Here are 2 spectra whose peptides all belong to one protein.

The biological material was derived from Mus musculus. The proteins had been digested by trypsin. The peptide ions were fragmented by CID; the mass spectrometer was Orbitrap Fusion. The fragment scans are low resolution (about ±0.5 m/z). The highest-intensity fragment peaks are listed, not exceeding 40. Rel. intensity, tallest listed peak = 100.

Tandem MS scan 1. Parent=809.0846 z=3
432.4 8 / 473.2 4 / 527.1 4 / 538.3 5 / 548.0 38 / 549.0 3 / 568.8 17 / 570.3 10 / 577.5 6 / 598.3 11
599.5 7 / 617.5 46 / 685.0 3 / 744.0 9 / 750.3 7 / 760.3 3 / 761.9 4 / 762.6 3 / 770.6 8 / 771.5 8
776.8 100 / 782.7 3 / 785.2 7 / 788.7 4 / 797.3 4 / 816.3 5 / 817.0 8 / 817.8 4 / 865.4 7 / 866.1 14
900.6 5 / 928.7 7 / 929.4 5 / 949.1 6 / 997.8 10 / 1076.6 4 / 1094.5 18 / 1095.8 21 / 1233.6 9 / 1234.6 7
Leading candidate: [TMT6plex]-TTPS[Phospho]PK[TMT6plex]T[Phospho]PPGSGEPPK[TMT6plex]
How sure: fairly high, 90%
Competing matches: [TMT6plex]-TT[Phospho]PSPK[TMT6plex]T[Phospho]PPGSGEPPK[TMT6plex] (very low, 5%)
Peaks accounted for, assuming the first: 432.4 = b2; 473.2 = y2; 527.1 = b6-H3PO4^2+; 548.0 = y9^2+; 570.3 = y3; 598.3 = b4-H3PO4; 617.5 = b7-H3PO4^2+; 776.8 = prec-H3PO4^3+; 900.6 = y7; 997.8 = y14^2+; 1076.6 = y9-H2O; 1094.5 = y9; 1233.6 = b7-H3PO4; 1234.6 = b7-H3PO4 M+1

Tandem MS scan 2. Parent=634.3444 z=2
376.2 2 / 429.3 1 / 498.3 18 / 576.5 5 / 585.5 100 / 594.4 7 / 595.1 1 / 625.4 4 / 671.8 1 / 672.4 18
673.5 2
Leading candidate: [TMT6plex]-GAAS[Phospho]PAQK[TMT6plex]
How sure: high, 99%
Competing matches: nothing close
Peaks accounted for: 376.2 = y1; 429.3 = b3; 498.3 = b4-H3PO4; 585.5 = prec-H3PO4^2+; 625.4 = prec-H2O^2+; 672.4 = y4; 673.5 = y4 M+1

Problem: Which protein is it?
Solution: Microtubule-associated protein tau (Mapt, P10637).

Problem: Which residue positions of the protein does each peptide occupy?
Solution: GAASPAQK (448-455), TTPSPKTPPGSGEPPK (467-482).

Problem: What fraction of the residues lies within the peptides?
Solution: The covered part amounts to 24 of 733 residues (3%).